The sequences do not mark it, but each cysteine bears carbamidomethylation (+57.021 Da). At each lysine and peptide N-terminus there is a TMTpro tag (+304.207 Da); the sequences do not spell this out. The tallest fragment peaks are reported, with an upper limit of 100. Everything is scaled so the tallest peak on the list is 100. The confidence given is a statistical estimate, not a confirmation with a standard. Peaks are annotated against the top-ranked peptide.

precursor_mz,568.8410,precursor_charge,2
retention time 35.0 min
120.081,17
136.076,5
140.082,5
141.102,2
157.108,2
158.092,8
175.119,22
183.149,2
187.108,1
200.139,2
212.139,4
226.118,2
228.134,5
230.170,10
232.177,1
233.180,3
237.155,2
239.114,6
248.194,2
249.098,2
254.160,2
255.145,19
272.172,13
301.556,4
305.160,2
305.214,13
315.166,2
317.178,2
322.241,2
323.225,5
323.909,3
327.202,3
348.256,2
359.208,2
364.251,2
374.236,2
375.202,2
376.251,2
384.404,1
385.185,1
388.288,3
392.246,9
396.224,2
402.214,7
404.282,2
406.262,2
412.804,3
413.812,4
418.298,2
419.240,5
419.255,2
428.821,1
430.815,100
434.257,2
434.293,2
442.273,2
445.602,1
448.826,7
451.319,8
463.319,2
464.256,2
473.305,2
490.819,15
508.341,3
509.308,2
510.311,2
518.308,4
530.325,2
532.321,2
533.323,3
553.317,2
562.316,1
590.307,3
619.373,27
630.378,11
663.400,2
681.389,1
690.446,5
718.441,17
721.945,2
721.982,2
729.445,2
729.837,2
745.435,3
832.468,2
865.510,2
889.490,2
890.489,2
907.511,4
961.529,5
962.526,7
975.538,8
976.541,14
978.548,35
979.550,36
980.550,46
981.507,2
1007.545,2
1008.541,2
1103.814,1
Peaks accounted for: {"619.373": "b3", "175.119": "y1", "255.145": "y2-NH3", "718.441": "b4", "120.081": "imm(F)", "272.172": "y2", "305.214": "whole tag", "392.246": "b1", "158.092": "y1-NH3", "402.214": "y3-NH3", "419.240": "y3", "690.446": "a4", "518.308": "y4", "745.435": "y6", "327.202": "VQV internal", "463.319": "a2", "254.160": "y2-H2O", "157.108": "y1-H2O", "473.305": "b2-H2O", "865.510": "b5", "375.202": "QVF internal", "364.251": "a1"}
Leading candidate: SVQVFPR
ID confidence: 0.90
Mods: only the fixed ones
Calculated mass: 1135.6674 Da
Share of listed intensity explained: 29%
Bond coverage: 5 of 6
Precursor neutral mass: 1135.667 Da
Order taken from the database: V2-Q3

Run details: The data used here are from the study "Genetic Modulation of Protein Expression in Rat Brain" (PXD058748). The sample material stems from Rattus norvegicus. The sample was digested using trypsin. Run on Orbitrap Fusion, fragmented with HCD.